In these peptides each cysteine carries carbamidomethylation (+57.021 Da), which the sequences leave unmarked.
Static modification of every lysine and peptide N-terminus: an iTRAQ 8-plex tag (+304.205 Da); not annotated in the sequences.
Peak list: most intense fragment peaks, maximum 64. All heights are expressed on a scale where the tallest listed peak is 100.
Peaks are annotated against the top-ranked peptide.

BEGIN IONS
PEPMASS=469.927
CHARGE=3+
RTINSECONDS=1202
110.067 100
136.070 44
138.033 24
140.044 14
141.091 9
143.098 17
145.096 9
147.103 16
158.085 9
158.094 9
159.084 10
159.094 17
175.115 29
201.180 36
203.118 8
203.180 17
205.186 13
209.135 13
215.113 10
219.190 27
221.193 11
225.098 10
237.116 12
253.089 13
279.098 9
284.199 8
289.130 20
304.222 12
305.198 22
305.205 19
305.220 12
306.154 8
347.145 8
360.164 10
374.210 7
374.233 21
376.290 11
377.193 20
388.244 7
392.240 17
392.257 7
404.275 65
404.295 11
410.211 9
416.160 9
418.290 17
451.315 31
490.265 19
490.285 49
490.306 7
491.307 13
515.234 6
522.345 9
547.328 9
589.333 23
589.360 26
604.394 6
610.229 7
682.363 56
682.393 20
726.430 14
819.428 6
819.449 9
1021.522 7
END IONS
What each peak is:
175.115 y1+
306.154 y2+
377.193 y3+
490.285 y4+
589.360 y5+
404.275 b1+
682.363 b3+
819.428 b4+
410.211 b4++
158.094 y1-NH3+
289.130 y2-NH3+
360.164 y3-NH3+
376.290 a1+
110.067 immonium H
Leading candidate: VYDHVLAMR
Estimated confidence: 99%
Modified residues: only the fixed ones; Molecular formula: C56[13C]7H102N17[15N]O16S; Calculated mass: 1406.7647 Da; Intensity explained: 37%; Bond coverage: 7 of 8; Protein: Glutathione S-transferase (Ahy_B08g091648, A0A444Y2L1); Position in protein: 206-214; Residues whose order the peaks leave open: Y2-D3

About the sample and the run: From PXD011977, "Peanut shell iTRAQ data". In terms of species, the sample is from Arachis hypogaea. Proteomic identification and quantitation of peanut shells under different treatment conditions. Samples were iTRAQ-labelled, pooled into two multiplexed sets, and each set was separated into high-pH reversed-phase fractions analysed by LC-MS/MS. Sample details: run type: fraction series; material: shell; extract: high-pH reversed-phase peptide fraction; itraq channels: mixed treatment conditions. Proteins were digested with trypsin. Which instrument? TripleTOF 5600.